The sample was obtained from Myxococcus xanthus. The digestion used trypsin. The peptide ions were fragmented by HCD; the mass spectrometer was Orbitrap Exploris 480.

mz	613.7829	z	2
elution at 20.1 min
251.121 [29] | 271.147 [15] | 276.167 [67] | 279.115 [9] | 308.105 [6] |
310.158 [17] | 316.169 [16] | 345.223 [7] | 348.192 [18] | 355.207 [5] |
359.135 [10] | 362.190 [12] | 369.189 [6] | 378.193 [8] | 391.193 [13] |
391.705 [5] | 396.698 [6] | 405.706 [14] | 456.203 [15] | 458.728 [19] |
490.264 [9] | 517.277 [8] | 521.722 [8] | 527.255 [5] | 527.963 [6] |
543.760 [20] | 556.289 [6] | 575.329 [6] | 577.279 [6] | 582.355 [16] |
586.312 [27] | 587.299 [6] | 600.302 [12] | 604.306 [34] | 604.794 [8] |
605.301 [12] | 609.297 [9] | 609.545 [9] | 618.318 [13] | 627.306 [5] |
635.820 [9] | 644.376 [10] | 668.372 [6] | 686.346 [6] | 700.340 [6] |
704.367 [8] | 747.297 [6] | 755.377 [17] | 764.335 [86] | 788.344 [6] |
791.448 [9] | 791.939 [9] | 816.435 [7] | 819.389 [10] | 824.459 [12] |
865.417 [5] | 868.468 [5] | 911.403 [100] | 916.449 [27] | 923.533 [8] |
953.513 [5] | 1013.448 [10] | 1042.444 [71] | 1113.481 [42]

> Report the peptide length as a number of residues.
Peptide length = 10 residues.

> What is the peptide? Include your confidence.
IAMFC(+57.02)NVDTR - very likely, 90%

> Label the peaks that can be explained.
internal MF-28 at 251.121, y2 at 276.167, internal MF at 279.115, internal FC(+57.02) at 308.105, b3 at 316.169, y3 at 391.193, y7^2 at 456.203, y4 at 490.264, y8^2 at 521.722, y5 at 604.306, y6 at 764.335, y7 at 911.403, y8 at 1042.444, y9 at 1113.481